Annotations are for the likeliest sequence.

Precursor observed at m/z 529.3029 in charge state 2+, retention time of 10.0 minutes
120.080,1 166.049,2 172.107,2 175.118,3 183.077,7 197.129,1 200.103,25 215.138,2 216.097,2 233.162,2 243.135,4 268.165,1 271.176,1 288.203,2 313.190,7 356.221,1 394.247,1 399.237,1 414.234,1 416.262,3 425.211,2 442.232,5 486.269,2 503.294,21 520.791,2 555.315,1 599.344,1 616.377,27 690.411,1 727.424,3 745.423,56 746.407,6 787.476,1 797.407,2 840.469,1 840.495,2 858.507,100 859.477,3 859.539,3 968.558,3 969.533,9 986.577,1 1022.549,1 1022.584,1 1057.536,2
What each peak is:
mz,ion
175.12,y1 +R
288.20,y2 +I
416.26,y3 +Q
503.29,y4 +S
616.38,y5 +I
745.42,y6 +E
858.51,y7 +I
200.10,b2 +AQ
313.19,b3 +I
442.23,b4 +E
555.32,b5 +I
271.18,y2-NH3
399.24,y3-NH3
486.27,y4-NH3
840.50,y7-H2O
968.56,y8-H2O
969.53,y8-NH3
183.08,b2-NH3
172.11,a2
414.23,a4
520.79,prec-NH3++
215.14,int IE-CO
216.10,int SQ
243.14,int IE
356.22,int IEI
Sequences that fit:
#1 AQIEISQIR [high, 99%]
Modified residues: none
Formula: C45H80N14O15
Error: -1.4 ppm
Matched intensity: 88%
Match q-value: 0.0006
Source protein: Myosin head (A0A0K0E2W2)
Protein positions: 1575-1583
Protein's organism: Strongyloides stercoralis
Precursor neutral mass: 1056.591 Da
Residues whose order the peaks leave open: A1-Q2

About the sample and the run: The sample under study is from Strongyloides stercoralis. The study characterises the proteome of Strongyloides stercoralis infective third-stage larvae (iL3) cultured from the stool of an infected person. Identified proteins were annotated by GO and InterPro terms and screened for low homology and predicted B-cell epitopes to propose serodiagnostic candidates. There is no comparison between conditions. Sample details: material: infective third-stage larvae (iL3); time: 3 days agar plate culture; extract: RapiGest SF in TEAB lysate, tryptic digest. The enzyme used for digestion was trypsin. What were the spectra measured on? TripleTOF 5600.